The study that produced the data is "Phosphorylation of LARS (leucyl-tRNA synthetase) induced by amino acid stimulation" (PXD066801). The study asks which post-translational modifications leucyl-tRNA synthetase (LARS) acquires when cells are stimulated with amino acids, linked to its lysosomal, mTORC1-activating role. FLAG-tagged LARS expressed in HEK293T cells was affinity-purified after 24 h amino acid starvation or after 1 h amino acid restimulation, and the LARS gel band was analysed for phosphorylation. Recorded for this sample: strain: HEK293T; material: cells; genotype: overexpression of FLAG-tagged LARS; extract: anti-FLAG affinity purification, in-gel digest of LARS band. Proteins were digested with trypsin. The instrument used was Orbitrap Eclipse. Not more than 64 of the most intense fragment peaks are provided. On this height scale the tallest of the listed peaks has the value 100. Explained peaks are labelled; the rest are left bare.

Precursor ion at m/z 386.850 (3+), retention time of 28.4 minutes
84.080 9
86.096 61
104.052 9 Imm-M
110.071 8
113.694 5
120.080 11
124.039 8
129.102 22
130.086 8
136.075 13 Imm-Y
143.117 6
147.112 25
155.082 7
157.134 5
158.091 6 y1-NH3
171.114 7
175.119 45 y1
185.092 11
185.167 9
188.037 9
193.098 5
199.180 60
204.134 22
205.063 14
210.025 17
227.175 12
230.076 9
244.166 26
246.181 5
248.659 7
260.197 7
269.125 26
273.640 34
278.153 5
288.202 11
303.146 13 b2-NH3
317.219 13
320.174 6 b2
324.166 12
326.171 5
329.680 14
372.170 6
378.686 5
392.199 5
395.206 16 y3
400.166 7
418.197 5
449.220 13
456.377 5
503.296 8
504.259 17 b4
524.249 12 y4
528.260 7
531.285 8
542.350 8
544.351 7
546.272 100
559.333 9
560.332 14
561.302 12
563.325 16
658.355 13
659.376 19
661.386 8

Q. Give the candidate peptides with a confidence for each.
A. YRPSMEGYR
Certainty: very likely
Close rivals: AVMFPM(ox)STMK (long shot)

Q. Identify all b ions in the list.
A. b2 and b4.

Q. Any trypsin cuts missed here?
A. No site was missed.

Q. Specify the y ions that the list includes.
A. y1, y3 and y4.